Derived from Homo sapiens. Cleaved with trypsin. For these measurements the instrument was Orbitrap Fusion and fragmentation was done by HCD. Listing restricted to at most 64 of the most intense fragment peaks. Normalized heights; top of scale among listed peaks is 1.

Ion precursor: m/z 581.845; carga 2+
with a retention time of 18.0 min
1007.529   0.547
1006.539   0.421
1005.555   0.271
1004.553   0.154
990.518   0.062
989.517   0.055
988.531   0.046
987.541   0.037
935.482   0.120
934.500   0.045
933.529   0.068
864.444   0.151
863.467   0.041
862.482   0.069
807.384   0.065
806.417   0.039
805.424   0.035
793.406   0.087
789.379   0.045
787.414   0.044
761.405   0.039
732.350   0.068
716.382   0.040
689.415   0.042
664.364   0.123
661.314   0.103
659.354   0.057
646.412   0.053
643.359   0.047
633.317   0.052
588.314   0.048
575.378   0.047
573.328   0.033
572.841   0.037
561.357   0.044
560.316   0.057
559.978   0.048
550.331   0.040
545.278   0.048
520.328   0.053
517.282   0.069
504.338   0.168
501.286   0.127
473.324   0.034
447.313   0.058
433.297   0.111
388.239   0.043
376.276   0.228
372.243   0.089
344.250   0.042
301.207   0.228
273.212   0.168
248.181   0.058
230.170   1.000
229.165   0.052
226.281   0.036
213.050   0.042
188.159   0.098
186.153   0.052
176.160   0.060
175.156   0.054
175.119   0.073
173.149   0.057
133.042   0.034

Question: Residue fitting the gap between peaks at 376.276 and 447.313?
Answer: The separation is 71.037, consistent with alanine (A) at residue mass 71.037.

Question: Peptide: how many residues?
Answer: It contains 8 residues.

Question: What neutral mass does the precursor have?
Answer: The calculation (m/z − 1.00728) × 2 returns 1161.675 Da.

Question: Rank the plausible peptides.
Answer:
1) [+229.1629]-ASEAAGAK[+229.1629], near certain

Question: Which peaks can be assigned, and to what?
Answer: 230.17 intact tag | 376.28 y1 | 301.21 b1 | 273.21 a1 | 504.34 y3 | 862.48 y7 | 517.28 b3 | 447.31 y2 | 659.35 b5 | 646.41 y5 | 588.31 b4 | 787.41 b7 | 388.24 b2 | 716.38 b6 | 572.84 parent-18^2 | 573.33 parent-17^2

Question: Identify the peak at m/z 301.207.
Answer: The peak at m/z 301.207 comes from b1, that is, the first residue (A), charge 1+.